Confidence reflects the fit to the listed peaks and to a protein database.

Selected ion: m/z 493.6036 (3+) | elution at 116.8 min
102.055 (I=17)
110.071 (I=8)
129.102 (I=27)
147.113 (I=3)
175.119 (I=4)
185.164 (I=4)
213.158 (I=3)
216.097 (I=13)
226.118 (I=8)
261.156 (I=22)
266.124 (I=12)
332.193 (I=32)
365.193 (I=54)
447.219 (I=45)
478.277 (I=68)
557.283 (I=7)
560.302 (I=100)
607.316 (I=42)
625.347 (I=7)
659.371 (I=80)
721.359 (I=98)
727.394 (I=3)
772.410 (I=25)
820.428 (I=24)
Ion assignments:
m/z 102.055: immonium E
m/z 110.071: immonium H
m/z 129.102: y1-H2O
m/z 147.113: y1
m/z 185.164: int VL-CO
m/z 213.158: int VL
m/z 261.156: y2
m/z 266.124: b3
m/z 332.193: y3
m/z 365.193: b4
m/z 447.219: y4
m/z 478.277: b5
m/z 560.302: y5
m/z 607.316: b6
m/z 659.371: y6
m/z 721.359: b7
m/z 820.428: b8
First choice: HGAVLENVVLDANK
Estimated probability: 99%
PTMs: none; Calculated mass: 1477.7889 Da; Matched intensity: 90%; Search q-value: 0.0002; Source protein: Phosphoenolpyruvate carboxykinase (ATP) (pckA, A5VX32); Residues: 278-291; Precursor neutral mass: 1477.789 Da

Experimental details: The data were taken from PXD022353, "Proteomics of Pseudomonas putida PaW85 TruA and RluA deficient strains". Origin (species): Pseudomonas putida KT2440. Sample conditions: strain: PaW85 (KT2440 isogenic); material: whole cells; genotype: wild type; medium: M9 glucose + casamino acids; time: mid-log phase. Enzymatic digestion was performed using trypsin. Instrument = LTQ Orbitrap XL.